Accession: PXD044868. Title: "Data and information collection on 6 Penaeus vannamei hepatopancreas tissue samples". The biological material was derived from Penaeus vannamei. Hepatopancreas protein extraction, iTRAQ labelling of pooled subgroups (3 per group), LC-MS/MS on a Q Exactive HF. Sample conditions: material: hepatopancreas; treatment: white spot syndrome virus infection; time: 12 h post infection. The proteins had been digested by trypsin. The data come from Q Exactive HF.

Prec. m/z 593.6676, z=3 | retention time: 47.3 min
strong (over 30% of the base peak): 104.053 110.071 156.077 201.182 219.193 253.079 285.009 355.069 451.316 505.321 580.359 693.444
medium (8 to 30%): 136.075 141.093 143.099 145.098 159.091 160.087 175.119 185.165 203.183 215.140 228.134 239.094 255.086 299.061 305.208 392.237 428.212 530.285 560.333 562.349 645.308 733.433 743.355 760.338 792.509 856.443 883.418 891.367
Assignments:
y1 451.316
y2 580.359
y3 693.444
y4 792.509
b2 228.134
b4 428.212
b7 743.355
b8 856.443
y2-H2O 562.349
imm(M) 104.053
First choice: VQEAVESLMVLEK[iTRAQ8plex]
Posterior probability: 0.99
Calculated monoisotopic mass: 1777.9802 Da | Precursor mass error: +0.4 ppm | Share of listed intensity explained: 33% | Protein: 26S proteasome non-ATPase regulatory subunit 12 (C7M84_022494, A0A3R7PVZ7) | Location: 105-117 | Protein's organism: Penaeus vannamei | Observed mass: 1777.981 Da